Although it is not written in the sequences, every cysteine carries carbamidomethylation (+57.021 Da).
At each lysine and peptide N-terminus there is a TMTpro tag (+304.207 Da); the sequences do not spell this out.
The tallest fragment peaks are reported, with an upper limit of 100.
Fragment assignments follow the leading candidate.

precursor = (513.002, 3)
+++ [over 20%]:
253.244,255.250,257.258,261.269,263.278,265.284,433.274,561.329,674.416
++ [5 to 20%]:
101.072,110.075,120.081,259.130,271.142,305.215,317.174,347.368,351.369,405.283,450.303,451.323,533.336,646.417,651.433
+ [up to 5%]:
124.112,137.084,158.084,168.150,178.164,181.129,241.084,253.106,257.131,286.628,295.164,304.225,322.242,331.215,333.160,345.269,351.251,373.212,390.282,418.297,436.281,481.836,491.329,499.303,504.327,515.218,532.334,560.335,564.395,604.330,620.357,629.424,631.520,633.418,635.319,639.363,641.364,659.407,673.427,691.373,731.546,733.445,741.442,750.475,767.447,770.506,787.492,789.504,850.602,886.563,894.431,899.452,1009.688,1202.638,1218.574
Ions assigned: b2 561.329, b1 433.274, b3 674.416, a2 533.336, a3 646.417, a1 405.283, y3 651.433, y1 451.323, tag ion 305.215, immonium Q 101.072, y2 564.395, y3-H2O 633.418, b4 787.492, b5 886.563
Ranking:
1. QQLLVSLK, near certain, 99%
PTMs: only the fixed ones; Molecular formula: C58[13C]14H127N13[15N]4O18; Calculated monoisotopic mass: 1535.9896 Da; Share of listed intensity explained: 20%; Bonds covered: 7 of 7; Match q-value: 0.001; Measured neutral mass: 1535.984 Da

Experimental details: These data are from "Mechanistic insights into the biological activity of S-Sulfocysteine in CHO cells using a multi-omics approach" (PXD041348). The material is from Cricetulus griseus. The proteins underwent trypsin digestion. The peptides were measured on timsTOF Pro.